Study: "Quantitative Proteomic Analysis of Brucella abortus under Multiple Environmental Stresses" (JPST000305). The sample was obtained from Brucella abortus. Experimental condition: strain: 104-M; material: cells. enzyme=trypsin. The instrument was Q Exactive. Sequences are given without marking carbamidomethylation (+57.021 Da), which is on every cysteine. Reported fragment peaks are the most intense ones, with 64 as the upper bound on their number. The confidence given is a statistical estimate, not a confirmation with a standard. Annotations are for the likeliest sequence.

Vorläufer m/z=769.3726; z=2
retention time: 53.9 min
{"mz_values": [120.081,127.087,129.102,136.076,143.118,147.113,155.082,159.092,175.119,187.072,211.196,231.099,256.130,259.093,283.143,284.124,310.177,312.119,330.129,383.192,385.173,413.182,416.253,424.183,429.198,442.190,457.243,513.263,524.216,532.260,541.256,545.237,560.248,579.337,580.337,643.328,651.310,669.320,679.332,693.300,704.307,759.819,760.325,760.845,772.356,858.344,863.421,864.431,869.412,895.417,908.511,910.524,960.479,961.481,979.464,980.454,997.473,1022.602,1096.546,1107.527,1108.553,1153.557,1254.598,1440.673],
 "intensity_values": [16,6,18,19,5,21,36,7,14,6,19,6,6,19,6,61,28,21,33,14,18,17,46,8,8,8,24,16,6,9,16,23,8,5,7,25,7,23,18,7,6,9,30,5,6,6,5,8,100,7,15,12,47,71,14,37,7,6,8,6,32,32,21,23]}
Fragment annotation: 147.11 is y1 +K | 310.18 is y2 +Y | 457.24 is y3 +F | 643.33 is y4 +W | 772.36 is y5 +E | 869.41 is y6 +P | 997.47 is y7 +Q | 1096.55 is y8 +V | 1153.56 is y9 +G | 1254.60 is y10 +T | 1440.67 is y12 +GE | 155.08 is b2 +PG | 284.12 is b3 +E | 385.17 is b4 +T | 442.19 is b5 +G | 541.26 is b6 +V | 669.32 is b7 +Q | 895.42 is b9 +PE | 129.10 is y1-H2O | 979.46 is y7-H2O | 980.45 is y7-NH3 | 424.18 is b5-H2O | 651.31 is b7-H2O | 127.09 is a2 | 256.13 is a3 | 513.26 is a6 | 760.85 is precursor-NH3^2+ | 187.07 is int(GE) | 231.10 is int(ET) | 413.18 is int(PEW) | 560.25 is int(PEWF) | 120.08 is immonium F | 136.08 is immonium Y | 159.09 is immonium W
Proposed peptide: PGETGVQPEWFYK
Confidence: near certain
Other candidates: -
Modifications: none
Explained intensity: 56%
Bond coverage: 12 of 12
Source protein: Sugar transporter (BruAb2_0291, Q579F9)
Taxon: Brucella abortus
Measured neutral mass: 1536.731 Da
Residues whose order the peaks leave open: none